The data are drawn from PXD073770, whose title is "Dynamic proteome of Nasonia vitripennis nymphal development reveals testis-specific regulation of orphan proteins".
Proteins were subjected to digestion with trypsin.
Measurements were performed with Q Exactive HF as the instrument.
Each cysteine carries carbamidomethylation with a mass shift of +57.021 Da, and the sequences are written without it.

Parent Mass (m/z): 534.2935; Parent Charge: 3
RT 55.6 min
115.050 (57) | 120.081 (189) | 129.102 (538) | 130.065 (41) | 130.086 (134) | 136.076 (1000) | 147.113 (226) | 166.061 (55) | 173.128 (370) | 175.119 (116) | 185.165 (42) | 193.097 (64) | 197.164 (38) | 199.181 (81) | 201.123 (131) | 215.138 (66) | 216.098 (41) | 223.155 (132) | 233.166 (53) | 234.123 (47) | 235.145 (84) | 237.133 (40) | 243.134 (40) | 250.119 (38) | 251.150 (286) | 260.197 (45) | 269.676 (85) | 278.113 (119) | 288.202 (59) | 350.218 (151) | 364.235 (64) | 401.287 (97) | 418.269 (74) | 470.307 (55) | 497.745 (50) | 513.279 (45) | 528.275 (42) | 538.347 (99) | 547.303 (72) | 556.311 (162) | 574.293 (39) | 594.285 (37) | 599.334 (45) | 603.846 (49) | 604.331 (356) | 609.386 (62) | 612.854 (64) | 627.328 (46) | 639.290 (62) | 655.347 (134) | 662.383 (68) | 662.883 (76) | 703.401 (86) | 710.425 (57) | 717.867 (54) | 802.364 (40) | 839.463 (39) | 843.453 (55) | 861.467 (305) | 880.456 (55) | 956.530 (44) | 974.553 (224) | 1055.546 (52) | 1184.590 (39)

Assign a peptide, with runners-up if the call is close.
GGYVLHIGTVGEGTLK
Chance of being right: 0.99

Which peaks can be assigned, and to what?
115.050 (b2+) | 129.102 (y1-H2O+) | 130.086 (y1-NH3+) | 136.076 (Y immonium) | 147.113 (y1+) | 201.123 (y4-NH3++) | 215.138 (int TL) | 223.155 (int LH-CO) | 250.119 (a3+) | 251.150 (int LH) | 260.197 (y2+) | 278.113 (b3+) | 350.218 (int VLH) | 364.235 (int LHI) | 418.269 (y4+) | 513.279 (int YVLH) | 547.303 (y5+) | 556.311 (y11++) | 599.334 (a6+) | 603.846 (y12-H2O++) | 604.331 (y6+) | 612.854 (y12++) | 627.328 (b6+) | 662.383 (y13++) | 662.883 (y13++ isotope) | 703.401 (y7+) | 843.453 (y9-H2O+) | 861.467 (y9+) | 880.456 (b9-H2O+) | 956.530 (y10-H2O+) | 974.553 (y10+)

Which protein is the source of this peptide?
Alanine--tRNA ligase (A0A7M7QGL2), residues 569 to 584.